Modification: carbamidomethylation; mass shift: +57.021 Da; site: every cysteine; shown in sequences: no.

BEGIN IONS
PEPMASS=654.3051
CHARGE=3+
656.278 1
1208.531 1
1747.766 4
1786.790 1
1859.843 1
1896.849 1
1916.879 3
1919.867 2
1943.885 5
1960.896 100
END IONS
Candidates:
1. TLNDELEIIEGMKFDR + a calcium ion in place of two protons (+37.947 Da) (site open), very weak
Measured neutral mass: 1959.893 Da
Fragment annotation: 1859.843 (y15), 1208.531 (b10), 1786.790 (b15), 1960.896 (precursor)

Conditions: Organism: Homo sapiens. Digest: trypsin. Run on Q Exactive. These are deconvoluted peaks, so an ion of higher charge, the precursor included, can appear at its 1+ m/z.